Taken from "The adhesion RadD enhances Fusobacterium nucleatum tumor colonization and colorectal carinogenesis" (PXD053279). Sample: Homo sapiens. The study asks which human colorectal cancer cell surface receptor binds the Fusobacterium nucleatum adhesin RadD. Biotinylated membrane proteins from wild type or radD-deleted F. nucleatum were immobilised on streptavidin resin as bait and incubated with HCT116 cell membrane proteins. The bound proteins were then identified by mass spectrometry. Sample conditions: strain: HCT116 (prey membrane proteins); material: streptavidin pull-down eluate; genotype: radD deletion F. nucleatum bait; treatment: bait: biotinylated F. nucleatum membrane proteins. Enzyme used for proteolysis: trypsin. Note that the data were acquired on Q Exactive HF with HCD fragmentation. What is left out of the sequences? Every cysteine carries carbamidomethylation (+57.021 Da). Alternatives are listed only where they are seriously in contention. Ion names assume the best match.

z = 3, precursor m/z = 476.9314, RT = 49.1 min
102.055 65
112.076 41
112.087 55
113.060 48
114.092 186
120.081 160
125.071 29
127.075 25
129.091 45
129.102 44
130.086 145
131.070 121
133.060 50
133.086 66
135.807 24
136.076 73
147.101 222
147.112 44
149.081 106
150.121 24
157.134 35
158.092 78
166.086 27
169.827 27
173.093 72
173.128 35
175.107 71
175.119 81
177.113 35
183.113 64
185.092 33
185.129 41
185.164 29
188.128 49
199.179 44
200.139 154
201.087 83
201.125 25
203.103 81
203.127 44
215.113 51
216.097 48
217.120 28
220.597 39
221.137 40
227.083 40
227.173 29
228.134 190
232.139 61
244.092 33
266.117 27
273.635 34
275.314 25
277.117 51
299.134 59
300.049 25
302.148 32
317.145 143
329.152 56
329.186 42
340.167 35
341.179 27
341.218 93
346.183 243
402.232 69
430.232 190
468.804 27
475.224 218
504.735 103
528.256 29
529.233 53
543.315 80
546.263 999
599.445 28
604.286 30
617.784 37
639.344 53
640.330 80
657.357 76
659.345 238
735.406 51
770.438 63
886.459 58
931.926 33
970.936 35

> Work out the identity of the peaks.
imm. E	102.055
imm. R-NH3	112.087
int LA-CO	157.134
y1-NH3	158.092
int AE-CO	173.093
a2	175.107
y1	175.119
b2-H2O	185.092
int LA	185.129
int LI-CO	199.179
int NL-CO	200.139
int AE	201.087
b2	203.103
y2-NH3	215.113
int TN	216.097
int LI	227.173
int NL	228.134
y2	232.139
int EN	244.092
y5++	273.635
b3-H2O	299.134
b3	317.145
y3-NH3	329.152
int NLI	341.218
y3	346.183
a4	402.232
b4	430.232
y4	475.224
y5-H2O	528.256
y5-NH3	529.233
b5	543.315
y5	546.263
b6-H2O	639.344
b6-NH3	640.330
b6	657.357
y6	659.345
b7	770.438

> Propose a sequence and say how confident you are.
TTNLINLLAENGR (99%)

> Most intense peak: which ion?
m/z 546.263 corresponds to y5, i.e. the last 5 residues (AENGR), charge 1+.

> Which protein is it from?
ATP synthase peripheral stalk subunit OSCP, mitochondrial (ATP5PO, P48047), residues 105 to 117.

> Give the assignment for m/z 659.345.
It is y6 at m/z 659.345: the last 6 residues (LAENGR), charge 1+.

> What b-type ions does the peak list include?
b2, b3, b4, b5, b6 and b7.